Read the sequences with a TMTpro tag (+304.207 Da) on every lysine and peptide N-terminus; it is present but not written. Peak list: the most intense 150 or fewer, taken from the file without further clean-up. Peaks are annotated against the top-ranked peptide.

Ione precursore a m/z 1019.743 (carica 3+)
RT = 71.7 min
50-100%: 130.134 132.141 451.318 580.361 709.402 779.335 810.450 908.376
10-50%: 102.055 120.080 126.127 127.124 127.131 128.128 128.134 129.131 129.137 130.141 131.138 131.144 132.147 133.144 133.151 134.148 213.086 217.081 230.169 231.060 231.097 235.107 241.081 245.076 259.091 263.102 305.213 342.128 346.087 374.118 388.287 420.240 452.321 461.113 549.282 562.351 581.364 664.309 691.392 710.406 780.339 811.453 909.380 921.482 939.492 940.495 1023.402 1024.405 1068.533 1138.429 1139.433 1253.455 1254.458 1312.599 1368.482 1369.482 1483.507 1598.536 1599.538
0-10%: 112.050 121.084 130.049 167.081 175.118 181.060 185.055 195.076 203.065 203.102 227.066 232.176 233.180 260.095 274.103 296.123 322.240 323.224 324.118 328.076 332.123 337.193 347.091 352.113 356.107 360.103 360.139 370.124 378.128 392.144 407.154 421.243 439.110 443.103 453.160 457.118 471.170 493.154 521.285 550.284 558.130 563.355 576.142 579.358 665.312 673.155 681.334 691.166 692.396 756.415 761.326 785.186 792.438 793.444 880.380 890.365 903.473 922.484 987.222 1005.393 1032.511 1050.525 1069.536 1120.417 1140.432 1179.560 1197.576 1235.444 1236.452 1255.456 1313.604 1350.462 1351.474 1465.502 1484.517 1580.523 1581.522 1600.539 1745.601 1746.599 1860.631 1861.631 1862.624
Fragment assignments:
- y1 +K, 451.318
- y2 +E, 580.361
- y3 +E, 709.402
- y4 +T, 810.450
- y5 +E, 939.492
- y6 +E, 1068.533
- y7 +E, 1197.576
- y8 +D, 1312.599
- b1 +D, 420.240
- b2 +E, 549.282
- b3 +D, 664.309
- b4 +D, 779.335
- b5 +E, 908.376
- b6 +D, 1023.402
- b7 +D, 1138.429
- b8 +D, 1253.455
- b9 +D, 1368.482
- b10 +D, 1483.507
- b11 +D, 1598.536
- b12 +F, 1745.601
- b13 +D, 1860.631
- y2-H2O, 562.351
- y3-H2O, 691.392
- y4-H2O, 792.438
- y5-H2O, 921.482
- y6-H2O, 1050.525
- y7-H2O, 1179.560
- b4-H2O, 761.326
- b5-H2O, 890.365
- b6-H2O, 1005.393
- b7-H2O, 1120.417
- b8-H2O, 1235.444
- b9-H2O, 1350.462
- b10-H2O, 1465.502
- b11-H2O, 1580.523
- a2, 521.285
- a5, 880.380
- int DD-CO, 203.065
- int ET-CO, 203.102
- int ET-H2O, 213.086
- int ED-CO, 217.081
- int ED-H2O, 227.066
- int DD, 231.060
- int ET, 231.097
- int DF-CO, 235.107
- int EE-H2O, 241.081
- int ED, 245.076
- int EE, 259.091
- int DF, 263.102
- int EET-H2O, 342.128
- int DDD, 346.087
- int DEE-H2O, 356.107
- int EDD, 360.103
- int EET, 360.139
- int DEE, 374.118
- int DDF, 378.128
- int FDE, 392.144
- int DDDD, 461.113
- int DDDF, 493.154
- imm. E, 102.055
- imm. F, 120.080
- tag ion, 305.213
- reporter ion, 126.127
- reporter ion, 127.124
- reporter ion, 127.131
- reporter ion, 128.128
- reporter ion, 128.134
- reporter ion, 129.131
- reporter ion, 129.137
- reporter ion, 130.134
- reporter ion, 130.141
- reporter ion, 131.138
- reporter ion, 131.144
- reporter ion, 132.141
- reporter ion, 132.147
- reporter ion, 133.144
- reporter ion, 133.151
- reporter ion, 134.148
- imm. F 13C, 121.084
- int EE 13C, 260.095
- int DDD 13C, 347.091
- b1 13C, 421.243
- y1 13C, 452.321
- b2 13C, 550.284
- y2-H2O 13C, 563.355
- y2 13C, 581.364
- b3 13C, 665.312
- y3-H2O 13C, 692.396
- y3 13C, 710.406
- b4 13C, 780.339
- y4-H2O 13C, 793.444
- y4 13C, 811.453
- b5 13C, 909.380
- y5-H2O 13C, 922.484
- y5 13C, 940.495
- b6 13C, 1024.405
- y6 13C, 1069.536
- b7 13C, 1139.433
- b7 13C2, 1140.432
- b8-H2O 13C, 1236.452
- b8 13C, 1254.458
- b8 13C2, 1255.456
- y8 13C, 1313.604
- b9-H2O 13C, 1351.474
- b9 13C, 1369.482
- b10 13C, 1484.517
- b11-H2O 13C, 1581.522
- b11 13C, 1599.538
- b11 13C2, 1600.539
- b12 13C, 1746.599
- b13 13C, 1861.631
- b13 13C2, 1862.624
Plausible peptides:
1) DEDDEDDDDDDFDEEETEEK (almost certain)
Elemental formula: C110[13C]14H179N23[15N]4O62
Theoretical neutral mass: 3056.2035 Da
Matched intensity: 92%
Cleavages seen: 19 of 19
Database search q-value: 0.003
Cleavage: one end was not made by the enzyme

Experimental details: The sample: fraction: 1. Protease for the digest: trypsin. Spectra were acquired by HCD fragmentation.